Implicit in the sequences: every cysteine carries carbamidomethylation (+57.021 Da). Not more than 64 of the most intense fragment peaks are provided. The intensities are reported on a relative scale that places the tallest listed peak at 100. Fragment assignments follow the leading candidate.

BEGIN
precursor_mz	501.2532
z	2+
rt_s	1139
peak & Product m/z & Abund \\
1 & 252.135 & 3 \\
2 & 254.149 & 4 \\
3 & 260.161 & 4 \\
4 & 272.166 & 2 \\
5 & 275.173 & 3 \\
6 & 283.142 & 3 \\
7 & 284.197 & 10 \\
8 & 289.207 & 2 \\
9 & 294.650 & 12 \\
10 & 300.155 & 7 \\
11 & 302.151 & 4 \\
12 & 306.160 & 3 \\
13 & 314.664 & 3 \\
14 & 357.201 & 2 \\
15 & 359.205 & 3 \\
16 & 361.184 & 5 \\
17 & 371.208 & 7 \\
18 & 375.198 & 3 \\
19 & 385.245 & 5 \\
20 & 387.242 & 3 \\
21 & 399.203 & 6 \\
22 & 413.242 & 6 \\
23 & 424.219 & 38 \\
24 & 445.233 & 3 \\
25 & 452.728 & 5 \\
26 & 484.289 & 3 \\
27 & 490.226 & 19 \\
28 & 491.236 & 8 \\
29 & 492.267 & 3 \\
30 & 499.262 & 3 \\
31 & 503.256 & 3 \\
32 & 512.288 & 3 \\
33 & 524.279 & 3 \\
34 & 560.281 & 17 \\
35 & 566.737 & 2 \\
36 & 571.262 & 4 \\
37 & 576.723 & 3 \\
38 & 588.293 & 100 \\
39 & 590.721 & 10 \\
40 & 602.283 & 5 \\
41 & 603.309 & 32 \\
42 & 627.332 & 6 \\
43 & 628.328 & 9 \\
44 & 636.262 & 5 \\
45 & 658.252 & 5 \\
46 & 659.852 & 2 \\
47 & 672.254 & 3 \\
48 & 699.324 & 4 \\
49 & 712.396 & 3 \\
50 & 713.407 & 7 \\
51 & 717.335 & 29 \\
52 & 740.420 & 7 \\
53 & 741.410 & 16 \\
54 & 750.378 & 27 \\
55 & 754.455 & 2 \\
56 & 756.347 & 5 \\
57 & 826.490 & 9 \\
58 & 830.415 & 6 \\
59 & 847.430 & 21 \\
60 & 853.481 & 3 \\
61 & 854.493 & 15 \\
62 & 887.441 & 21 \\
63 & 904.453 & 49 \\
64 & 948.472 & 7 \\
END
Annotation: 361.184 is y3 +DAR; 490.226 is y4 +E; 603.309 is y5 +I; 750.378 is y6 +F; 847.430 is y7 +P; 424.219 is y7^2; 904.453 is y8 +G; 452.728 is y8^2; 252.135 is b3 +PGP; 399.203 is b4 +F; 512.288 is b5 +I; 371.208 is a4; 484.289 is a5; 302.151 is internal GPF; 602.283 is internal PFIED
Candidates, best first: {"PGPFIEDAR": 0.90}
Modifications: none
Monoisotopic mass: 1000.4978 Da
Precursor mass error: -5.9 ppm
Explained intensity: 36%
Cleavages seen: 6 of 8
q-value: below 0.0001
From protein: D-lysine 5,6-aminomutase, alpha subunit (kamD, Q1D462)
Observed mass: 1000.492 Da
Order taken from the database: D7-R9

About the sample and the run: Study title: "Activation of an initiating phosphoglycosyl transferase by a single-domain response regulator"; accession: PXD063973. The sample is from Myxococcus xanthus DK 1622. Experimental condition: strain: DK1622 background; material: cells. Enzymatic digestion was performed using trypsin. Data were collected with HCD fragmentation on Orbitrap Exploris 480.